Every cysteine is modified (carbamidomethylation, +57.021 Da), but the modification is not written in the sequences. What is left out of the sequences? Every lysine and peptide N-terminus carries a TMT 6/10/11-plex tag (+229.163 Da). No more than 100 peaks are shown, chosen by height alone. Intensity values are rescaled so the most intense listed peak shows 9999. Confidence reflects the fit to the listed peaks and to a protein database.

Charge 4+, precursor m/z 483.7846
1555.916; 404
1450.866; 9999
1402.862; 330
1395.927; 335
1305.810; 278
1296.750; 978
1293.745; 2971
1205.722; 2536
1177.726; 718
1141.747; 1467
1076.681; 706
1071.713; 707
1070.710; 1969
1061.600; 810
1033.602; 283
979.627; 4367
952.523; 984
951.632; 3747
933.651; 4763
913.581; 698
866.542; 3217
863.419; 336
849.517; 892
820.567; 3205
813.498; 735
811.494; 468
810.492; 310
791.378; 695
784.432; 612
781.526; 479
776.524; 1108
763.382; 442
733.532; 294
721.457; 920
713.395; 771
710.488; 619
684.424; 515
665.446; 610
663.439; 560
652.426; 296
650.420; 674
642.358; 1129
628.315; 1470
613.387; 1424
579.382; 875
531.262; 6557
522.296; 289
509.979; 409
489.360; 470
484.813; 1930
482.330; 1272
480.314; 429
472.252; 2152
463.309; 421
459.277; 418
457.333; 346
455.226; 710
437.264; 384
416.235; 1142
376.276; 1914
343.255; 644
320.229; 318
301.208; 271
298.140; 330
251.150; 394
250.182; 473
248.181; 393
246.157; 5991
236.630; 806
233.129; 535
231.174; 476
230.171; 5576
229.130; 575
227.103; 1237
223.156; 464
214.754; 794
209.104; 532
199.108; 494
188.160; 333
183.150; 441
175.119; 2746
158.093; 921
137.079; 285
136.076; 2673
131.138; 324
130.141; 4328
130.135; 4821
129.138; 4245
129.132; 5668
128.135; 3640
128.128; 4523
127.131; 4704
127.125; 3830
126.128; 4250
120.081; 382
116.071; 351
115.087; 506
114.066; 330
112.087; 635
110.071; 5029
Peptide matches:
1. ADDPYAHLSKK (prob. 99%)
PTMs: only the fixed ones
Chemical formula: C79[13C]12H145N18[15N]3O24
Monoisotopic mass: 1931.1085 Da
Mass error: +0.4 ppm
Bond coverage: 10 of 10
Measured neutral mass: 1931.109 Da
Peak identities:
531.262  b3
129.132  reporter ion
230.171  whole tag
110.071  imm(H)
130.135  reporter ion
933.651  y4
127.131  reporter ion
128.128  reporter ion
130.141  reporter ion
126.128  reporter ion
129.138  reporter ion
127.125  reporter ion
128.135  reporter ion
820.567  y3
136.076  imm(Y)
1070.710  y5
376.276  y1
628.315  b4
1141.747  y6
416.235  b2
1071.713  y5 isotope
791.378  b5
231.174  whole tag isotope
763.382  a5
131.138  reporter ion
733.532  y2
137.079  imm(Y) isotope
301.208  b1

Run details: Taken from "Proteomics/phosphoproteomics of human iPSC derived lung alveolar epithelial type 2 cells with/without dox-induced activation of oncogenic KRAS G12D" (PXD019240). Biological source: Homo sapiens. Sample conditions: strain: iPSC line with NKX2-1 GFP and SFTPC tdTomato reporters; material: iPSC-derived alveolar epithelial type 2 cells; genotype: doxycycline-inducible KRAS G12D in AAVS1; extract: whole proteome; tmt mix: doxycycline vs vehicle. Proteolysis: trypsin. MS instrument: Q Exactive HF-X. Charge deconvolution was applied to those fragments whose charge was readable.